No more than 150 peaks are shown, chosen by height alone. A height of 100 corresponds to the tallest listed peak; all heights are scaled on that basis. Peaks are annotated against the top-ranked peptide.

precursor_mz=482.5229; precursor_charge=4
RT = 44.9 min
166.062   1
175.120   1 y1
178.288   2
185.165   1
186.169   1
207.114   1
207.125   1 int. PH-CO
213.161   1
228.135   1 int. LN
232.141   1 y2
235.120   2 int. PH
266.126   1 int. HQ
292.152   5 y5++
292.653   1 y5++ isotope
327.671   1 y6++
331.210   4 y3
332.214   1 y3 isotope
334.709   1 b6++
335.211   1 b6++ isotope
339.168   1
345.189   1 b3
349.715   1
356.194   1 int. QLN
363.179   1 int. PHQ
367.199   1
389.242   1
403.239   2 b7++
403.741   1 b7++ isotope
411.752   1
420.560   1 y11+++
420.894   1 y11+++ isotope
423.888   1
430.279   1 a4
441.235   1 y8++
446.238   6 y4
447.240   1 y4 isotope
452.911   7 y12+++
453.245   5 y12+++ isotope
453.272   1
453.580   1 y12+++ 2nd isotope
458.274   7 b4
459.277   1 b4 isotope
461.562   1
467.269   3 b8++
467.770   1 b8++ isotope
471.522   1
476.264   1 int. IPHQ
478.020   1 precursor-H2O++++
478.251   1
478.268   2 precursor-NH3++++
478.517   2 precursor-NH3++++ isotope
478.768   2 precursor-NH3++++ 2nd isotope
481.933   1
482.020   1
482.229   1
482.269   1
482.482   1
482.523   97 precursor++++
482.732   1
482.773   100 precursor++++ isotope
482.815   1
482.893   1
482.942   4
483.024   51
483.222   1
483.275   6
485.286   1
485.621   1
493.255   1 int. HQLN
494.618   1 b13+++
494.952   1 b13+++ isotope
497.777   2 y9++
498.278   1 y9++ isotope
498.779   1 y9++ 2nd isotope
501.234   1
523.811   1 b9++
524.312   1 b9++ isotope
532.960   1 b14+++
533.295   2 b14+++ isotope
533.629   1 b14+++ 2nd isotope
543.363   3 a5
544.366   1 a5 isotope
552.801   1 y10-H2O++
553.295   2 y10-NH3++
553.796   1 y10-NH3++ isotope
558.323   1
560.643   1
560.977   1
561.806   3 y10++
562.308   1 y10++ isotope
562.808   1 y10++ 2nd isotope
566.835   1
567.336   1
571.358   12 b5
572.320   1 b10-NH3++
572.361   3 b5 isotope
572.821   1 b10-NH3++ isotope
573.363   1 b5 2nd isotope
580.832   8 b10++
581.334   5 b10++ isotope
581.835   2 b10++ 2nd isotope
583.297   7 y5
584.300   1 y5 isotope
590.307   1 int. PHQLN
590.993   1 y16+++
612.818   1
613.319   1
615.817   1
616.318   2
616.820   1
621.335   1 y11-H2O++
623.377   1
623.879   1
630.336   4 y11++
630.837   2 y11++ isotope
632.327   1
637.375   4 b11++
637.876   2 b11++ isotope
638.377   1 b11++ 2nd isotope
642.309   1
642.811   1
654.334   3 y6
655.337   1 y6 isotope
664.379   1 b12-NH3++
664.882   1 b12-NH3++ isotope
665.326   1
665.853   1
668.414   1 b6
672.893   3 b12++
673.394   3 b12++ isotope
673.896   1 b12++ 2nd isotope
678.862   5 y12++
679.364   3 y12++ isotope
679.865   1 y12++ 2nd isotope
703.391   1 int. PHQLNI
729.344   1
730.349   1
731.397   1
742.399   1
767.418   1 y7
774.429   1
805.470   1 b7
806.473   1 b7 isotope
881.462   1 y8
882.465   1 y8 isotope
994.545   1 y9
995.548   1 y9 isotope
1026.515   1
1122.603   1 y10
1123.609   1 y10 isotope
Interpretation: RTSLIPHQLNIAHDVGR (confidence 0.99)
Elemental formula: C83H139N29O24
Calculated mass: 1926.0548 Da
Mass error: +4.0 ppm
Intensity explained: 80%
Bond coverage: 15 of 16
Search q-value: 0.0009
Neutral mass: 1926.062 Da
Cleavage: one end was not made by the enzyme
Residues the ladder does not order: T2-S3

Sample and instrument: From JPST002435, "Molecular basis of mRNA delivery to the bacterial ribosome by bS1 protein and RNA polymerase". The sample was obtained from Escherichia coli. Sample details: fraction: peptide SEC fraction 10. Digested with trypsin. Spectra from Orbitrap Fusion Lumos, fragmentation method HCD.